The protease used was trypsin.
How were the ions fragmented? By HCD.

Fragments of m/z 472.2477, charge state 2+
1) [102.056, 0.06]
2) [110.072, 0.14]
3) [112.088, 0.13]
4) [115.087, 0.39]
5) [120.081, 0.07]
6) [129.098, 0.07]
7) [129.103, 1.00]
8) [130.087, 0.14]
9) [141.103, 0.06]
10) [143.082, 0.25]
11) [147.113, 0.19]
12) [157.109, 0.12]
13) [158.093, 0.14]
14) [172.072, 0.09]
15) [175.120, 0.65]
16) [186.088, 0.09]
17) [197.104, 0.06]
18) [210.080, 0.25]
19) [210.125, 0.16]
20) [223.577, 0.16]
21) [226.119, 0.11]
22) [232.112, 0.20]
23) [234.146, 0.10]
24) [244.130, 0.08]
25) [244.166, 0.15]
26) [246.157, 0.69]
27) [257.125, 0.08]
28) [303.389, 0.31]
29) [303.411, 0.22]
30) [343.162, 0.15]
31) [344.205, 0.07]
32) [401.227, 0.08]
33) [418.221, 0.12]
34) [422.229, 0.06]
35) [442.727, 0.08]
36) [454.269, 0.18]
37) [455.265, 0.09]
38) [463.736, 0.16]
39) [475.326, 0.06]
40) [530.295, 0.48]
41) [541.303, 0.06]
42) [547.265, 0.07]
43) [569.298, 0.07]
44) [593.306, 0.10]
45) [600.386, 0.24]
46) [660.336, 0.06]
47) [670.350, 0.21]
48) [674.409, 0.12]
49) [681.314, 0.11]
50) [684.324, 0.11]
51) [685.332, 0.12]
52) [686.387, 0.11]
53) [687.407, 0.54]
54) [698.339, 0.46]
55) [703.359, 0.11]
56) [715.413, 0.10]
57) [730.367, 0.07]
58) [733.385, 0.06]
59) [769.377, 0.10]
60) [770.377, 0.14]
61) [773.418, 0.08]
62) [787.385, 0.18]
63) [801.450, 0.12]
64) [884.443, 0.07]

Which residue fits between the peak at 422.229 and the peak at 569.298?
Here the gap is 147.069, a match for phenylalanine (F) with its residue mass of 147.068.

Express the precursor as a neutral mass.
942.481 Da, i.e. (m/z − 1.00728) × 2.

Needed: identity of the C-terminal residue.
Arginine, written R.

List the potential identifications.
1. RGHAFEAR - secure

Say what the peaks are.
175.12  y1
246.16  y2
593.31  y5
730.37  y6
787.39  y7
422.23  b4
569.30  b5
698.34  b6
769.38  b7
157.11  y1-H2O
158.09  y1-NH3
197.10  b2-NH3
681.31  b6-NH3
541.30  a5
463.74  p-NH3(2+)
102.06  imm(E)
110.07  imm(H)
112.09  imm(R-NH3)
120.08  imm(F)

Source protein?
GM14617p (Mccc1, Q9V9T5), residues 357 to 364.

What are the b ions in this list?
b4, b5, b6 and b7.